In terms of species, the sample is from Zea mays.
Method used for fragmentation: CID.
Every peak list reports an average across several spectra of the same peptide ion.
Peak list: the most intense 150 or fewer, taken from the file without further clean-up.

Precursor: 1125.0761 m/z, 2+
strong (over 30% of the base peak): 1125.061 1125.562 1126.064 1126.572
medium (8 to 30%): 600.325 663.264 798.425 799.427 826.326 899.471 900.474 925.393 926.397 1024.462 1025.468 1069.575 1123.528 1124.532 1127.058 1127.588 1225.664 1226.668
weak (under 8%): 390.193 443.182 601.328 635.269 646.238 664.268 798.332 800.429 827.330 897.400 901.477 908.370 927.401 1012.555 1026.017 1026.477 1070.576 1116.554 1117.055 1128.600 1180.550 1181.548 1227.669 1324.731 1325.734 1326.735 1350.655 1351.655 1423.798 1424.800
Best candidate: AQQDGYYVVVGGITPTPLGEGK, probability 99%
Elemental formula: C101H157N25O33; Theoretical neutral mass: 2248.1376 Da; Share of listed intensity explained: 89%; Bond coverage: 11 of 21
Assigned peaks:
* 1125.56 = precursor++ iso1
* 1126.06 = precursor++ iso2
* 1125.06 = precursor++
* 1126.57 = precursor++ iso3
* 798.43 = y8
* 899.47 = y9
* 925.39 = b8
* 1024.46 = b9
* 600.33 = y6
* 826.33 = b7
* 900.47 = y9 iso1
* 663.26 = b6
* 926.40 = b8 iso1
* 799.43 = y8 iso1
* 1225.66 = y13
* 1025.47 = b9 iso1
* 1226.67 = y13 iso1
* 1069.58 = y11
* 1324.73 = y14
* 601.33 = y6 iso1
* 1325.73 = y14 iso1
* 1116.55 = precursor-NH3++
* 827.33 = b7 iso1
* 664.27 = b6 iso1
* 390.19 = y4
* 1117.06 = precursor-NH3++ iso1
* 1070.58 = y11 iso1
* 635.27 = a6
* 1026.48 = b9 iso2
* 901.48 = y9 iso2
* 443.18 = b4
* 1180.55 = b11
* 1227.67 = y13 iso2
* 908.37 = b8-NH3
* 646.24 = b6-NH3
* 927.40 = b8 iso2
* 798.33 = a7
* 1350.66 = b13
* 1012.56 = y10
* 800.43 = y8 iso2
* 897.40 = a8
* 1326.74 = y14 iso2
* 1351.66 = b13 iso1
* 1423.80 = y15
* 1181.55 = b11 iso1
* 1424.80 = y15 iso1